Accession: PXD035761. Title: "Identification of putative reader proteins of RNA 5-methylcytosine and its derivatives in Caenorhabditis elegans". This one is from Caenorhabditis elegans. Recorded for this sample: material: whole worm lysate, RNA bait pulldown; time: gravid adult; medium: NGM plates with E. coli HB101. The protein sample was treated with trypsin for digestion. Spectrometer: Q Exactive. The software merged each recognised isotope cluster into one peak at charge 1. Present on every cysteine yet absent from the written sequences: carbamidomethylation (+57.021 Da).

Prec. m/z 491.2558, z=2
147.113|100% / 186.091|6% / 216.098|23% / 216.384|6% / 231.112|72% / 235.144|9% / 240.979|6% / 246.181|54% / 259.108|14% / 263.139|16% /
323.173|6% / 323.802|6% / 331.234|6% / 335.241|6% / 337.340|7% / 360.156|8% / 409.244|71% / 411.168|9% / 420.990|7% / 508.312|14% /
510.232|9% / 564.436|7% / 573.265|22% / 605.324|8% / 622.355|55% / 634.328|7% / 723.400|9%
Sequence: [-17.0265]-QFTNVYVK - almost certain
Formula: C47H68N10O13 | Calculated monoisotopic mass: 980.4967 Da | Error: +0.3 ppm | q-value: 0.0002 | Order not fixed by the main ion series: Q1-F2
Explained peaks: 147.113 -> y1; 216.098 -> TN internal; 231.112 -> a2; 235.144 -> VY-CO internal; 246.181 -> y2; 259.108 -> b2; 263.139 -> VY internal; 360.156 -> b3; 409.244 -> y3; 508.312 -> y4; 573.265 -> b5; 605.324 -> y5-NH3; 622.355 -> y5; 723.400 -> y6